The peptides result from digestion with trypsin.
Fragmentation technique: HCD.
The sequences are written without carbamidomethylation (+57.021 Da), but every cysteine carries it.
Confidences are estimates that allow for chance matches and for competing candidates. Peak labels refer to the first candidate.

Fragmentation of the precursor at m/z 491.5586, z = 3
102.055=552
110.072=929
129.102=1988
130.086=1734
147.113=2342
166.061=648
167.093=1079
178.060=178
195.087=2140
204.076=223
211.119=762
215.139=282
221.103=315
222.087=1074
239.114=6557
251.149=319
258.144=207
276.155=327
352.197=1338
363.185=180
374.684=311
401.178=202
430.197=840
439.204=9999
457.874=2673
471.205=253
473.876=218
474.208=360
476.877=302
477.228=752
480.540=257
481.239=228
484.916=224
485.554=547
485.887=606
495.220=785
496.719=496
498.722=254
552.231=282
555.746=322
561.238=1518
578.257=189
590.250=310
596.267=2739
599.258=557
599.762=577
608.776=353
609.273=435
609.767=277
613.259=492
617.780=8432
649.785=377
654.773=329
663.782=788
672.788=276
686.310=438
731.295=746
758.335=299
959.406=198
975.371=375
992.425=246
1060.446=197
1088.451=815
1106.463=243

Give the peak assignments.
102.055 imm(E), 110.072 imm(H), 129.102 y1-H2O+, 130.086 y1-NH3+, 147.113 y1+, 211.119 a2+, 221.103 b2-H2O+, 239.114 b2+, 251.149 internal HL, 258.144 y2-H2O+, 276.155 y2+, 352.197 b3+, 363.185 y3+, 374.684 y6++, 401.178 internal DER, 430.197 y7-H2O++, 439.204 y7++, 457.874 y11+++, 477.228 y4+, 481.239 b4+, 485.554 parent-H2O+++, 485.887 parent-NH3+++, 495.220 internal HLED, 496.719 y8++, 498.722 b8++, 552.231 y9-H2O++, 555.746 b9++, 561.238 y9++, 578.257 b5-H2O+, 590.250 b10-H2O++, 596.267 b5+, 599.258 b10++, 599.762 b10++ 13C, 608.776 y10-H2O++, 609.273 y10-NH3++, 617.780 y10++, 654.773 b11-H2O++, 663.782 b11++, 686.310 y11++, 992.425 y8+

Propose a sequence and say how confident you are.
THLEDERDNSEK
Chance of being right: 99%